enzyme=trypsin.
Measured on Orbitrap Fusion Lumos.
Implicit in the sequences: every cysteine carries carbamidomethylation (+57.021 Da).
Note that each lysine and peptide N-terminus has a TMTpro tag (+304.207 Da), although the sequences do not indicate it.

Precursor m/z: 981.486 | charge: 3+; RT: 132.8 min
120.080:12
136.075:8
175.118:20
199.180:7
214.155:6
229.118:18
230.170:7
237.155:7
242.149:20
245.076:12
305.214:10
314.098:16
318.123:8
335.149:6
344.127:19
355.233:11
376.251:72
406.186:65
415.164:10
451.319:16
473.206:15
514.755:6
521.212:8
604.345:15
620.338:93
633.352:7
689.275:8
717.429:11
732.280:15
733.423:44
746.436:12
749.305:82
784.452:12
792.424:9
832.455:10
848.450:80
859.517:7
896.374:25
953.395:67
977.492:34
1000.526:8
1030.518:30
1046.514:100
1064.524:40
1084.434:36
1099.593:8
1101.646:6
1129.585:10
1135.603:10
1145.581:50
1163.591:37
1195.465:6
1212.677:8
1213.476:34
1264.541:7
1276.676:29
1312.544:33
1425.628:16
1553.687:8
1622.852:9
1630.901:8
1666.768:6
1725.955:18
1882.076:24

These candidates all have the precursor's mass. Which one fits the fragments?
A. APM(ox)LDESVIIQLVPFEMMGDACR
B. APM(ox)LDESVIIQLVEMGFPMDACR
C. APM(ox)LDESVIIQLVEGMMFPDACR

B, that is, APM(ox)LDESVIIQLVEMGFPMDACR.

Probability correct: 0.99
Explained peaks:
b7-H2O: 1046.514
b3: 620.338
y6: 749.305
b5: 848.450
b1: 376.251
y8: 953.395
y3: 406.186
b8-H2O: 1145.581
b4: 733.423
b7: 1064.524
b8: 1163.591
y9: 1084.434
y10: 1213.476
b6: 977.492
y11: 1312.544
b9: 1276.676
y7: 896.374
IQ internal: 242.149
y1: 175.118
PMD internal: 344.127
LD internal: 229.118
y12: 1425.628
PM(ox)LD internal: 473.206
y6-NH3: 732.280
immonium F: 120.080
DE internal: 245.076
b5-CH4SO: 784.452
IIQ internal: 355.233
a8: 1135.603
cleaved tag: 305.214
PMDA internal: 415.164
b7-CH4SO: 1000.526
b8-CH4SO: 1099.593
b9-CH4SO: 1212.677
y4: 521.212
y2-NH3: 318.123
b12: 1630.901
y13: 1553.687
PM(ox)LDES internal: 689.275
y2: 335.149
y10-H2O: 1195.465
IQ-CO internal: 214.155
y14: 1666.768